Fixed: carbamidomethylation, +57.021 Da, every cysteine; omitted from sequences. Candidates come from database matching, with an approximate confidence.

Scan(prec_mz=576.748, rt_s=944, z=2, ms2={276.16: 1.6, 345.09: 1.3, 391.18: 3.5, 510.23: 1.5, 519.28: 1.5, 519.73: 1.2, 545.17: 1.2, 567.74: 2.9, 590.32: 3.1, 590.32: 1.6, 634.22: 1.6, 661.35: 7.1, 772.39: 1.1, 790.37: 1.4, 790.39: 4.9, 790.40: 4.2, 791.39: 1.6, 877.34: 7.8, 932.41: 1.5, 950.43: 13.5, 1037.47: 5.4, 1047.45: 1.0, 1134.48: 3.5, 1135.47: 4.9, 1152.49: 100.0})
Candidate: DSCEAAKDEK (near certain)
Bonds covered: 8 of 9
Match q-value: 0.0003
Precursor neutral mass: 1151.481 Da
Order not fixed by the main ion series: E9-K10
Ions assigned:
p	1152.49
y8	950.43
b8	877.34
y6	661.35
y9	1037.47
y7	790.39
y3	391.18
y5	590.32
p-H2O²⁺	567.74
b6	634.22
y2	276.16
y8-H2O	932.41
y9-H2O²⁺	510.23
y4	519.28
b5-H2O	545.17
y7-H2O	772.39

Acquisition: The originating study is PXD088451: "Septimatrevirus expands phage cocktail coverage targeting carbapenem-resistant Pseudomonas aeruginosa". Protease used: trypsin. Instrument of acquisition: timsTOF HT.